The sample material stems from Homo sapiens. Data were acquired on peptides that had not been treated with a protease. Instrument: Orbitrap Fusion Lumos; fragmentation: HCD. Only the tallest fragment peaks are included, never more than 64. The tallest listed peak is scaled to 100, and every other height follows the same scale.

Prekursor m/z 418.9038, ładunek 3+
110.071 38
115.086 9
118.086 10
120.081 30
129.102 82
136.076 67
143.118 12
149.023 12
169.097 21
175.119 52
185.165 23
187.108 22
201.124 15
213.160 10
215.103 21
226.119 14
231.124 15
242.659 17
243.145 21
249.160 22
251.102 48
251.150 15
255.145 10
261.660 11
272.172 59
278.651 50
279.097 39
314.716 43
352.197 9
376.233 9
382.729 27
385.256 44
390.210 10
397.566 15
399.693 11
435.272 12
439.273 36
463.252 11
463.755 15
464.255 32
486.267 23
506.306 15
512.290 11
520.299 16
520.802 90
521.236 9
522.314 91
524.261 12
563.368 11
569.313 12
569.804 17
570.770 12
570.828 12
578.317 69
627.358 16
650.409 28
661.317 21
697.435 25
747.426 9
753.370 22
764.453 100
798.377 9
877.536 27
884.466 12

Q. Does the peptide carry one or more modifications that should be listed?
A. No, none to report.

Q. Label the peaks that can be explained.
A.
764.453,y6
522.314,y4
520.802,y8²⁺
578.317,y9²⁺
136.076,Y immonium
272.172,y2
175.119,y1
251.102,internal DY-CO
385.256,y3
279.097,internal DY
110.071,H immonium
439.273,y7²⁺
650.409,y5
382.729,y6²⁺
877.536,y7
187.108,a2
215.103,b2
243.145,internal NK
569.804,y9-NH3²⁺
251.150,internal HL
569.313,y9-H2O²⁺
512.290,y8-NH3²⁺
261.660,y4²⁺
255.145,y2-NH3
747.426,y6-NH3

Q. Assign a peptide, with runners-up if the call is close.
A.
  VDYINKHLPR | confident

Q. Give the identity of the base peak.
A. The signal at m/z 764.453 is annotated y6: the last 6 residues (NKHLPR), charge 1+.

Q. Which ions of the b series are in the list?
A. b2.

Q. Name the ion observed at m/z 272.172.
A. Peak m/z 272.172 -> y2: the last 2 residues (PR), charge 1+.

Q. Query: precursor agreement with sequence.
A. Referenced to the computed m/z of 418.9033, the error is +1.2 ppm.